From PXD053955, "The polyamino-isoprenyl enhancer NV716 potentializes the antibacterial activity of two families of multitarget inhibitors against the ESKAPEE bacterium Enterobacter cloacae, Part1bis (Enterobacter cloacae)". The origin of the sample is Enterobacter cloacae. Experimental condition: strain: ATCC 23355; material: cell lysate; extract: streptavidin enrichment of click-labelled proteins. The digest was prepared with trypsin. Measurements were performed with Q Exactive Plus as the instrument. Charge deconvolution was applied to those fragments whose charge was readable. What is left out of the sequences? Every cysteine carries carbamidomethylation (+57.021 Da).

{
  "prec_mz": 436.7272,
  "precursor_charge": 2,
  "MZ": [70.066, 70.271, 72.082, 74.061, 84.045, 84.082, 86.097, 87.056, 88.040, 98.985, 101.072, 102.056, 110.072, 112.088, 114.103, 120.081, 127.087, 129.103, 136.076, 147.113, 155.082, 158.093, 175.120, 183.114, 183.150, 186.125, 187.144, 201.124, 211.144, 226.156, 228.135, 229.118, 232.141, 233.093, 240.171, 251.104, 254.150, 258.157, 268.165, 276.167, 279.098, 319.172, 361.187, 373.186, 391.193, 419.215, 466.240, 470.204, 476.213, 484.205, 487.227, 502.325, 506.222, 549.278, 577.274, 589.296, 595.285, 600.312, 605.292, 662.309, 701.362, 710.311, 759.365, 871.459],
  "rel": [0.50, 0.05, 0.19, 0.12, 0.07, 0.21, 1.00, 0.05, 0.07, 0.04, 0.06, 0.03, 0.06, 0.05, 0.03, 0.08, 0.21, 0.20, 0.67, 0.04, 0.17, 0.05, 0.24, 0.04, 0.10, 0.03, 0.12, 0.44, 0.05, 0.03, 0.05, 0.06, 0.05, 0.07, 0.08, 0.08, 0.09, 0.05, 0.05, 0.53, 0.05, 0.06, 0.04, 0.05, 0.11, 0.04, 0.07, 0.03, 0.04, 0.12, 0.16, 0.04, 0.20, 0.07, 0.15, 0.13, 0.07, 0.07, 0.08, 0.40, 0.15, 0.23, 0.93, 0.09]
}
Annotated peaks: immonium P = 70.066, immonium V = 72.082, immonium T = 74.061, immonium L/I = 86.097, immonium D = 88.040, immonium R-NH3 = 112.088, internal-PG-CO = 127.087, internal-PG = 155.082, y1-NH3 = 158.093, y1 = 175.120, a2 = 183.150, b2 = 211.144, a3 = 240.171, internal-PGV = 254.150, y2-H2O = 258.157, b3 = 268.165, y2 = 276.167, y3-H2O = 373.186, y3 = 391.193, internal-PGVN(+0.98)D = 484.205, y4 = 506.222, y5 = 605.292, y6 = 662.309, y7 = 759.365
Candidate: LPGVN(+0.98)DTR (99%)
Mods: deamidation on N5; Mass error: -0.1 ppm; Share of listed intensity explained: 57%; Cleavages seen: 7 of 7; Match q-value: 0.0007; Species: Enterobacter cloacae; Measured neutral mass: 871.440 Da; Residues whose order the peaks leave open: none